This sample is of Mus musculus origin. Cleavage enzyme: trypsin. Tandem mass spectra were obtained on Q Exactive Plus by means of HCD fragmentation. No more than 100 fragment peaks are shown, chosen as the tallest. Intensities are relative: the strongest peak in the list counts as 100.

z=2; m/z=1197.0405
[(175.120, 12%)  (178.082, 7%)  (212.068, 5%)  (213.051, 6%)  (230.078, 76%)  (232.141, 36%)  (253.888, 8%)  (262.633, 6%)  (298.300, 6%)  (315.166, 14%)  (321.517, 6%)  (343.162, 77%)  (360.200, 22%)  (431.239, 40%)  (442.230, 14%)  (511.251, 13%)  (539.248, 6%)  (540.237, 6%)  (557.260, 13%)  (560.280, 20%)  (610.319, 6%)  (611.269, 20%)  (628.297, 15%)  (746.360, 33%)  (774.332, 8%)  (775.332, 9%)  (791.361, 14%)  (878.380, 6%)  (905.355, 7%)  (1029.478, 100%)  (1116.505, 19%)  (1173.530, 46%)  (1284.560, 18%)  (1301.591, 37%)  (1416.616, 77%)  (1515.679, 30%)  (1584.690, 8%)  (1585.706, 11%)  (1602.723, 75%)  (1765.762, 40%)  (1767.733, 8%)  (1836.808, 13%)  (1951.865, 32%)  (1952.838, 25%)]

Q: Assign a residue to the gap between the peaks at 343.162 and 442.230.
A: Gap of 99.068 observed, consistent with residue mass 99.068 for valine (V).

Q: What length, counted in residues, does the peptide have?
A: The peptide is 22 residues long.

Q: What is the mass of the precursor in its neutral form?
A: From (m/z − 1.00728) × 2 we get 2392.066 Da.

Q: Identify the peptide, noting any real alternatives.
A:
1) DNLVDAYSVDQGSPGEWEAQGR	0.99

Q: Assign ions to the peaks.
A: 1029.478 = y9, 343.162 = b3, 1416.616 = y13, 230.078 = b2, 1602.723 = y15, 1173.530 = y11, 431.239 = y4, 1765.762 = y16, 1301.591 = y12, 232.141 = y2, 746.360 = y6, 1951.865 = y18, 1515.679 = y14, 360.200 = y3, 560.280 = y5, 611.269 = b6-NH3, 1116.505 = y10, 1284.560 = y12-NH3, 628.297 = b6, 442.230 = b4, 315.166 = a3, 791.361 = b7, 1836.808 = y17, 557.260 = b5, 175.120 = y1, 1585.706 = y15-NH3, 774.332 = b7-NH3, 1584.690 = y15-H2O, 539.248 = b5-H2O, 540.237 = b5-NH3, 878.380 = b8, 213.051 = b2-NH3, 212.068 = b2-H2O

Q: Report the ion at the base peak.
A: The peak at m/z 1029.478 belongs to y9, i.e. the last 9 residues (PGEWEAQGR), charge 1+.